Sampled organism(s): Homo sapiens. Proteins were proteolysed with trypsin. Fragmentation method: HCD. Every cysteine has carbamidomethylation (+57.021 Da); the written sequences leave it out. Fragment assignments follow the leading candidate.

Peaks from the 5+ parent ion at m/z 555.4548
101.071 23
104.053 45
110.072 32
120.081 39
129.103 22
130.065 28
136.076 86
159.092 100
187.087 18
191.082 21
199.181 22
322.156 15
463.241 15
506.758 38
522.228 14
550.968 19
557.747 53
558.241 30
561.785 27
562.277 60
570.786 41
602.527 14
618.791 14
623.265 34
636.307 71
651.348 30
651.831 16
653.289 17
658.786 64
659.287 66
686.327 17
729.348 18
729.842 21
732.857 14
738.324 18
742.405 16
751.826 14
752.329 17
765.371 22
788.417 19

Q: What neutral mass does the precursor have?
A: From (m/z − 1.00728) × 5 we get 2772.238 Da.

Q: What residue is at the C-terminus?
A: K, lysine.

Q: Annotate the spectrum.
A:
788.417  y6
463.241  y7^2+ +H
506.758  y8^2+ +S
570.786  y9^2+ +Q
636.307  y10^2+ +M
729.348  y11^2+ +W
522.228  b7^2+
557.747  b8^2+ +A
623.265  b9^2+ +M
658.786  b10^2+ +A
751.826  b11^2+ +W
129.103  y1-H2O
561.785  y9-H2O^2+
562.277  y9-NH3^2+
322.156  a2
101.071  immonium Q
104.053  immonium M
110.072  immonium H
136.076  immonium Y
159.092  immonium W
659.287  b10^2+ 13C
752.329  b11^2+ 13C

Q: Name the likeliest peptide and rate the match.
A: YWQHYHQAMAWMQSHHNAYRK
Assignment confidence: 99%
Runners-up: none found

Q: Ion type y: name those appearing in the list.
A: y6, y7, y8, y9, y10 and y11.

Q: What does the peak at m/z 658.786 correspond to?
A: mz=658.786; ion=b10^2+; description=the first 10 residues (YWQHYHQAMA), charge 2+

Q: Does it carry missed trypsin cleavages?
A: The number of missed sites is 1: after R20.

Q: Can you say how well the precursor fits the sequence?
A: The computed m/z is 555.4541; the error is therefore +1.3 ppm.